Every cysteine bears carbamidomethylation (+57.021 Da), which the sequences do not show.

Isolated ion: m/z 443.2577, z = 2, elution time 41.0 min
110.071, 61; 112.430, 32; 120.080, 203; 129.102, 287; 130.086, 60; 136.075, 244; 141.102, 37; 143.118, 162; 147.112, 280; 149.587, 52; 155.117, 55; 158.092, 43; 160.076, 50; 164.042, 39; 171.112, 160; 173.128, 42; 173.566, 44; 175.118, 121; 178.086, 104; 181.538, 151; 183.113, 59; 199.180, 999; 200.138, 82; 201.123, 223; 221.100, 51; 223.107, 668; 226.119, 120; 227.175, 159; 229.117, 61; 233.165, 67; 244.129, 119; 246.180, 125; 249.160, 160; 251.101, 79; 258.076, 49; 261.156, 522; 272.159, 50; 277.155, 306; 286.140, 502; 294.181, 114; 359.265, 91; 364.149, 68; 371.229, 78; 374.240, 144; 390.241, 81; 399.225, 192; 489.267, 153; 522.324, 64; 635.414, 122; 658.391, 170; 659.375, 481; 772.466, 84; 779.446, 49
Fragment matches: y1 = 147.112, y2 = 246.180, y3 = 359.265, y4 = 522.324, y5 = 635.414, b2 = 251.101, y1-H2O = 129.102, y1-NH3 = 130.086, a2 = 223.107, imm(Y) = 136.075
Sequence: SYIYLVK, 65%; else SYLYLVK, 35%
Mass alone cannot separate the I and L versions.

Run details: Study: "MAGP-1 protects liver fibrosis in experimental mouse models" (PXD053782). The material is from Mus musculus. Protein cleavage by trypsin. These are HCD spectra acquired on LTQ Orbitrap Elite.